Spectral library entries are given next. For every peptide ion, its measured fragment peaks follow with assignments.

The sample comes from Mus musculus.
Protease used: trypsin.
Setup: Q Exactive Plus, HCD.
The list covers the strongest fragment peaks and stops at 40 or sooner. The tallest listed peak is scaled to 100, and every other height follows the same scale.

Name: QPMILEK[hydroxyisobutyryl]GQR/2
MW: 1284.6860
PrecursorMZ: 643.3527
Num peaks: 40
101.071 6 a1
104.053 21 imm. M
110.071 7
120.081 9
129.102 9
136.076 9
152.107 9
170.118 28
173.478 6
175.119 25 y1
180.114 16
181.097 10
187.144 8
200.139 8
208.109 44 b2-H2O
209.093 12 b2-NH3
211.109 5
212.105 6
217.138 33
228.135 24
303.178 20 y2
312.179 12
340.132 55 b3-NH3
360.199 15 y3
425.224 22
452.233 7 b4-H2O
453.220 12 b4-NH3
464.238 5
557.308 6 y4-NH3
574.332 34 y4
634.347 95 parent-H2O^2
651.348 7
685.366 8 y5-H2O
694.357 6 b6-H2O
703.375 54 y5
816.460 100 y6
830.418 7
927.469 32
929.544 28 y7
1060.582 60 y8
Certainty: 90%

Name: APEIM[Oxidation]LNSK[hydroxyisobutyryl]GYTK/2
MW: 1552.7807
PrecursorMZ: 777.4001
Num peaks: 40
102.055 17 imm. E
129.102 27 y1-H2O
130.086 24 y1-NH3
136.075 34 imm. Y
141.103 58 a2
147.113 31 y1
169.098 73 b2
170.119 51
173.468 14
173.487 26
187.145 23
199.108 35 internal PE-CO
215.140 14
227.103 99 internal PE
230.150 16 y2-H2O
248.161 33 y2
261.127 14 internal IM[Oxidation]
298.141 100 b3
340.187 27 internal PEI
372.159 18
383.231 22 a4
411.224 21 b4
468.248 51 y4
487.226 21 internal PEIM[Oxidation]
682.379 26 y5
709.882 14 y12-CH4SO^2
741.884 26 y12^2
769.415 38 y6
866.431 14 y7-NH3
883.452 51 y7
990.943 14
996.536 70 y8
1079.573 53 y9-CH4SO
1143.570 35 b10
1144.590 14
1192.669 34
1193.656 15
1256.668 23 y10
1321.704 27 y11-CH4SO
1322.677 16
Certainty: 90%